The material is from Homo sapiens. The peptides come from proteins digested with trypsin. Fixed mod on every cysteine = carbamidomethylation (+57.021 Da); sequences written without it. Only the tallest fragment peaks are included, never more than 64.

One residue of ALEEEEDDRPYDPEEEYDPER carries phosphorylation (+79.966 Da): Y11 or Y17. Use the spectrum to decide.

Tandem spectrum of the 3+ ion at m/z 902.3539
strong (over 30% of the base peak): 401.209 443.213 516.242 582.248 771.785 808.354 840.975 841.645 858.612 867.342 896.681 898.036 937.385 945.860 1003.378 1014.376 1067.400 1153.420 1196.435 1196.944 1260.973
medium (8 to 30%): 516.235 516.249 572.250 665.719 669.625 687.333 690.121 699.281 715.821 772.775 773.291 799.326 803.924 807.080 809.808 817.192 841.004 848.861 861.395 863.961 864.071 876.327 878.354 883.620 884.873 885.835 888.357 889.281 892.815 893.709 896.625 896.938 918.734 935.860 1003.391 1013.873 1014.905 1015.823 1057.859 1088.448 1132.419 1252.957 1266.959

Ion(s) y9^2+ at 582.248, y6 at 808.354 and y7 at 937.385: match for Y11, no match for Y17. Localized to Y11: ALEEEEDDRPY(ph)DPEEEYDPER.

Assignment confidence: firm
Interpreted peaks: 401.209 -> y3; 443.213 -> b4; 516.242 -> y4; 572.250 -> b5; 582.248 -> y9^2+; 771.785 -> b12^2+; 808.354 -> y6; 809.808 -> y12^2+; 840.975 -> y19^3+; 876.327 -> b14-NH3^2+; 896.681 -> precursor-NH3^3+; 937.385 -> y7; 1013.873 -> b16^2+; 1067.400 -> y16^2+; 1196.435 -> y18^2+; 1196.944 -> y18^2+ 13C; 1260.973 -> y19^2+